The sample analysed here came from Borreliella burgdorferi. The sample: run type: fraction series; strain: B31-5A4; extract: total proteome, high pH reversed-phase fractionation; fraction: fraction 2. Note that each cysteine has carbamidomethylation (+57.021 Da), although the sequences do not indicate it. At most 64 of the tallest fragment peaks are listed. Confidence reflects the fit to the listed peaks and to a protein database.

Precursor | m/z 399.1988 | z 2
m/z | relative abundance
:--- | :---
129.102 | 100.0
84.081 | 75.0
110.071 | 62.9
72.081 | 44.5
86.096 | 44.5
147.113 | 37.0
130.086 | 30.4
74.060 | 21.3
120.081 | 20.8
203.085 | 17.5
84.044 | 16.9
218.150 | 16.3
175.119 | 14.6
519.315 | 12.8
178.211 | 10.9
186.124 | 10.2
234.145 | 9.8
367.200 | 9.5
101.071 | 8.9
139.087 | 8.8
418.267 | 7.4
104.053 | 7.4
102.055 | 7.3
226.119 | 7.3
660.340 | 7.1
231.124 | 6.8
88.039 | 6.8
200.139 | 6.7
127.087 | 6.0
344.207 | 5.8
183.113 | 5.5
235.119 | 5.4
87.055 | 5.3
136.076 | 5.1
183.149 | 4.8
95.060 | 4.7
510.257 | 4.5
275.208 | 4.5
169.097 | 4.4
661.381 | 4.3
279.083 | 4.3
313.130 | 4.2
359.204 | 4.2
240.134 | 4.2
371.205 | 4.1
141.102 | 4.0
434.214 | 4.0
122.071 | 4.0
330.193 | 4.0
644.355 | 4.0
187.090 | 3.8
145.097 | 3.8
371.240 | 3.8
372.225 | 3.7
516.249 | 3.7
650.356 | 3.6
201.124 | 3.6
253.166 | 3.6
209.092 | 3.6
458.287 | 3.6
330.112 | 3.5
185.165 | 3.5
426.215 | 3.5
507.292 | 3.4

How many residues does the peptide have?
Peptide length = 7 residues.

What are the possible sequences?
M[Oxidation]MTSIAK
Probability: 0.95
Also possible: MM[Oxidation]TSIAK (confidence 0.05)
The peaks do not settle the modification site.

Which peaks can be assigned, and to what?
74.06 → immonium T
84.08 → immonium K-NH3
86.10 → immonium L/I
104.05 → immonium M
129.10 → y1-H2O
130.09 → y1-NH3
147.11 → y1
200.14 → y2-H2O
201.12 → y2-NH3
218.15 → y2
279.08 → b2
367.20 → p-CH4SO^2
418.27 → y4
516.25 → b5-CH4SO
519.32 → y5
650.36 → y6

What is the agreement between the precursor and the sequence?
Compared with the calculated m/z (399.1984), the error amounts to +0.9 ppm.

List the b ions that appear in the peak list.
b2.

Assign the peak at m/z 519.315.
Peak m/z 519.315 -> y5: the last 5 residues (TSIAK), charge 1+.

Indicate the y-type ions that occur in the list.
y1, y2, y4, y5 and y6.